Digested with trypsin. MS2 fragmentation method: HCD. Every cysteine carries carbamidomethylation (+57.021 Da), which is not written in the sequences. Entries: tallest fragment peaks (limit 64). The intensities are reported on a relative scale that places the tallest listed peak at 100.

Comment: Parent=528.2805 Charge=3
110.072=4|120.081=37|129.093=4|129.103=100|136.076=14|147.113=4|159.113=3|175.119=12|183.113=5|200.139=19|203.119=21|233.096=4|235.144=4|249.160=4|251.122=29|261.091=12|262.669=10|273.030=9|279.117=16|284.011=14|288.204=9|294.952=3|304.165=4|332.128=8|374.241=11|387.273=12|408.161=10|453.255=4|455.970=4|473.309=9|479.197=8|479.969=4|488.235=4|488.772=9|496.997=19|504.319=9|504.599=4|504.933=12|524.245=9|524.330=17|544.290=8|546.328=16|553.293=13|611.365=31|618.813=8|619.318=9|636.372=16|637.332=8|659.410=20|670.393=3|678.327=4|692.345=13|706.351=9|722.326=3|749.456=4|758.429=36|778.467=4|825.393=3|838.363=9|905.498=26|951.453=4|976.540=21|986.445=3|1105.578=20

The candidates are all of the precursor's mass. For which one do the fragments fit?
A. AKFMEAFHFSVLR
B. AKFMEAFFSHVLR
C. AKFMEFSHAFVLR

AKFMEAFFSHVLR (B). Count the b and y ions that match: 15 for A, 18 for B and 10 for C.

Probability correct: 99%
Marked peaks:
- y1 +R, 175.119
- y2 +L, 288.204
- y3 +V, 387.273
- y4 +H, 524.330
- y4++, 262.669
- y5 +S, 611.365
- y6 +F, 758.429
- y7 +F, 905.498
- y7++, 453.255
- y8 +A, 976.540
- y8++, 488.772
- y9 +E, 1105.578
- y9++, 553.293
- y10++ +M, 618.813
- y11++ +F, 692.345
- y12+++ +K, 504.599
- b2 +AK, 200.139
- b6, 678.327
- b7 +F, 825.393
- y9-H2O++, 544.290
- b2-NH3, 183.113
- int. ME-CO, 233.096
- int. FM-CO, 251.122
- int. ME, 261.091
- int. FM, 279.117
- int. MEA, 332.128
- int. FME, 408.161
- int. FMEA, 479.197
- imm(H), 110.072
- imm(F), 120.081
- y10++ iso1, 619.318